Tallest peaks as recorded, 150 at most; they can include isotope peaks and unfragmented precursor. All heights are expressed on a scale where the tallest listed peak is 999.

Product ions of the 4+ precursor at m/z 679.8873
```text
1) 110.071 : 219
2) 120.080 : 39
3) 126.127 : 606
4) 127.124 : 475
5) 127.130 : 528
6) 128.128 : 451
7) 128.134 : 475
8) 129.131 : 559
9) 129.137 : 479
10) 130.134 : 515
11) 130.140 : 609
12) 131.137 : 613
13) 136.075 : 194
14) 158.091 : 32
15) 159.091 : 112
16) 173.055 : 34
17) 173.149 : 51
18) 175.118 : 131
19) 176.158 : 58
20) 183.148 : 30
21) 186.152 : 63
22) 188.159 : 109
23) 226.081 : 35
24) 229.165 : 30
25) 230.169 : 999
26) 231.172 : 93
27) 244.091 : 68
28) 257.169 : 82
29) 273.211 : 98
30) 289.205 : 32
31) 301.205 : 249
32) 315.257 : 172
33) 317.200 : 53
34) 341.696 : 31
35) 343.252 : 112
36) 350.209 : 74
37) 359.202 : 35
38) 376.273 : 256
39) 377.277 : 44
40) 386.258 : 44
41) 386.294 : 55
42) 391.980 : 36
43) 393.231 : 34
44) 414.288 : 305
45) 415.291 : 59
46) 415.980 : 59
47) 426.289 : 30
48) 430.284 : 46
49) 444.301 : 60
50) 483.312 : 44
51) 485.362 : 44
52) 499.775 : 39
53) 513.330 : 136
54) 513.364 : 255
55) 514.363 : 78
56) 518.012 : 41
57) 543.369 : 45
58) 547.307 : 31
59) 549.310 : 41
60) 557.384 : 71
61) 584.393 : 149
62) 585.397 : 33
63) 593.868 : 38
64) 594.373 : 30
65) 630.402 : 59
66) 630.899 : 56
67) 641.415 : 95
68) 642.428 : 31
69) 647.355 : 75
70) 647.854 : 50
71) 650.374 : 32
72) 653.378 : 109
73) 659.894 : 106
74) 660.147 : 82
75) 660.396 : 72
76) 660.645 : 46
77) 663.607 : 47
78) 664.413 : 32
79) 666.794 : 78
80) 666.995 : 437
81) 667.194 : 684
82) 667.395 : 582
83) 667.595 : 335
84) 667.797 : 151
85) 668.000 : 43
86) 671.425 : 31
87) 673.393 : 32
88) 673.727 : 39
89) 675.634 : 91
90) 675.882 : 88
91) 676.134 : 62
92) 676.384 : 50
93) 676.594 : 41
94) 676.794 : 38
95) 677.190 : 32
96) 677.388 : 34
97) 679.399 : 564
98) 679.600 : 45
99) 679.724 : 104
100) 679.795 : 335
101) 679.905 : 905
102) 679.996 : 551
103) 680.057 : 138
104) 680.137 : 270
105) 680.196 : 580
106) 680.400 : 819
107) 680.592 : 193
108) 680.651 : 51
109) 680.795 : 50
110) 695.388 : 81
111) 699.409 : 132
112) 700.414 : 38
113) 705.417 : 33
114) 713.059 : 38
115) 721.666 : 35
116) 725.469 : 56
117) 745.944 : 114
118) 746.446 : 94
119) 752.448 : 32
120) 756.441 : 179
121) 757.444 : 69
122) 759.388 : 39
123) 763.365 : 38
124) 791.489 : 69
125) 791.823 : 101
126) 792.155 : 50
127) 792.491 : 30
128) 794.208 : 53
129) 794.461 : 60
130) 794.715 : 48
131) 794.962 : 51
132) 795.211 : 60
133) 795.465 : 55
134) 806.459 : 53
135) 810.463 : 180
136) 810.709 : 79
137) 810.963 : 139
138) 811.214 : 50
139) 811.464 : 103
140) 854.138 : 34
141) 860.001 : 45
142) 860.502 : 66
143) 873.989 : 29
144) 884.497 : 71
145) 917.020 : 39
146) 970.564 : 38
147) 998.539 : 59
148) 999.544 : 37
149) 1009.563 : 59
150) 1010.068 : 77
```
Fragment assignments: [(110.071, "imm H"), (126.127, "reporter ion"), (127.124, "reporter ion"), (127.130, "reporter ion"), (128.128, "reporter ion"), (128.134, "reporter ion"), (129.131, "reporter ion"), (129.137, "reporter ion"), (130.134, "reporter ion"), (130.140, "reporter ion"), (131.137, "reporter ion"), (136.075, "imm Y"), (159.091, "imm W"), (230.169, "whole tag"), (231.172, "whole tag 13C"), (244.091, "internal-AGD"), (257.169, "y2++"), (273.211, "a1+"), (301.205, "b1+"), (341.696, "y3-NH3++"), (350.209, "y3++"), (376.273, "y1+"), (377.277, "y1+ 13C"), (386.294, "a2+"), (414.288, "b2+"), (415.291, "b2+ 13C"), (485.362, "a3+"), (513.330, "y2+"), (584.393, "b4+"), (585.397, "b4+ 13C"), (641.415, "b5+"), (664.413, "y7++"), (675.634, "precursor-NH3++++"), (675.882, "precursor-NH3++++ 13C"), (676.134, "precursor-NH3++++ 13C2"), (676.384, "precursor-NH3++++ 13C3"), (699.409, "y3+"), (700.414, "y3+ 13C"), (745.944, "y8++"), (746.446, "y8++ 13C"), (756.441, "b6+"), (757.444, "b6+ 13C"), (810.463, "y9++"), (810.963, "y9++ 13C"), (811.464, "y9++ 13C2"), (860.001, "y10++"), (860.502, "y10++ 13C"), (873.989, "b12++"), (884.497, "b7+"), (917.020, "y11++"), (970.564, "y6+"), (998.539, "b8+"), (999.544, "b8+ 13C"), (1009.563, "b15++"), (1010.068, "b15++ 13C")]
Proposed peptide: (+229.16)-AIVAGDQNVEYK(+229.16)GTIWHK(+229.16)
Certainty: firm, 99%
Other contenders: -
Theoretical neutral mass: 2715.5317 Da
Precursor error: -4.3 ppm
Cleavages seen: 14 of 17
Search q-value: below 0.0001
Source protein: Four and a half LIM domains protein 1 (Fhl1, Q9WUH4)
Organism: Rattus norvegicus
Neutral mass: 2715.520 Da

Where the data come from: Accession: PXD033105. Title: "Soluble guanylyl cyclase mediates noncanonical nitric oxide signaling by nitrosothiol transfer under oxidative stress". The study's record names Mus musculus and Rattus norvegicus. Proteins were cut into peptides with trypsin. The peptides were measured on Q Exactive HF.